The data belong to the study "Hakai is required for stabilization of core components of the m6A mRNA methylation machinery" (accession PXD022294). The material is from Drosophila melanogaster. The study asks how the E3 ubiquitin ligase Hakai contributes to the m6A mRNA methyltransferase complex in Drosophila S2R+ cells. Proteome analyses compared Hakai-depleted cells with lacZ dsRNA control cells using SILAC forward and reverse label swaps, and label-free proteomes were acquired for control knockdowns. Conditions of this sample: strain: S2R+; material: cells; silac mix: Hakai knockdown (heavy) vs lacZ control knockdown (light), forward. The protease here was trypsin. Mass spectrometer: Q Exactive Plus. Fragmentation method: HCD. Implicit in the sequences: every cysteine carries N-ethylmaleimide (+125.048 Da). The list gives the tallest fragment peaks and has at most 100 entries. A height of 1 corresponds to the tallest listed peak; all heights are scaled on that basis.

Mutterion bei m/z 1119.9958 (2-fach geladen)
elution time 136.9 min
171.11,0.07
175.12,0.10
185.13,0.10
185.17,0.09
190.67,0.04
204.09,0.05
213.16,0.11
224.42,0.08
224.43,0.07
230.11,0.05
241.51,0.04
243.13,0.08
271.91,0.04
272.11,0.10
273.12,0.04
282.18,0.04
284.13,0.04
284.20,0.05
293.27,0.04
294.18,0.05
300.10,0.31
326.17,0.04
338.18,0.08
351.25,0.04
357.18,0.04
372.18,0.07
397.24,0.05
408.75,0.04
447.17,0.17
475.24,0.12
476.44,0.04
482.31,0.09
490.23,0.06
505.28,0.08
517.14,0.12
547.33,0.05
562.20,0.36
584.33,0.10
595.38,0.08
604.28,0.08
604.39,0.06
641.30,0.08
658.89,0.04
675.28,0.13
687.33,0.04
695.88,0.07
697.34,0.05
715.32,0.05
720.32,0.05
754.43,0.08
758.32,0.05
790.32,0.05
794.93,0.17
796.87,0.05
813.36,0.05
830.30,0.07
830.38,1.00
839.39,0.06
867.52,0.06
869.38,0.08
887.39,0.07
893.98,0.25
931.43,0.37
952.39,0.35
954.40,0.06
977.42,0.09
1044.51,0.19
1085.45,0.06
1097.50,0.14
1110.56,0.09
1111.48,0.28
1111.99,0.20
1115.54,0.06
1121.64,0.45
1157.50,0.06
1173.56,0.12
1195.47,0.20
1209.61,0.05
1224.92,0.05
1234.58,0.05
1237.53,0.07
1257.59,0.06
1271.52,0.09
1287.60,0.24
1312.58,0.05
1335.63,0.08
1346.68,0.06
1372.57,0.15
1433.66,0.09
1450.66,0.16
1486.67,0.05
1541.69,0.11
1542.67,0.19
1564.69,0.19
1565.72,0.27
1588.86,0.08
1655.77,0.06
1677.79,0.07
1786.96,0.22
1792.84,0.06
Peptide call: CAFDLNYNELTPEEHYR, 0.99
Chemical formula: C99H139N25O33S
Mass error: +3.7 ppm
Explained intensity: 45%
Bond coverage: 14 of 16
Stretches of unproven order: C1-A2, P12-E13
Labelled peaks:
175.12  y1
243.13  int. EL
272.11  a2
300.10  b2
338.18  y2
357.18  int. NEL
447.17  b3
475.24  y3
490.23  int. FDLN
562.20  b4
604.28  y4
675.28  b5
715.32  y5-H2O
813.36  y6-NH3
830.38  y6
839.39  y13++
931.43  y7
952.39  b7
1044.51  y8
1111.48  prec-NH3++
1173.56  y9
1195.47  b9
1287.60  y10
1450.66  y11
1564.69  y12
1677.79  y13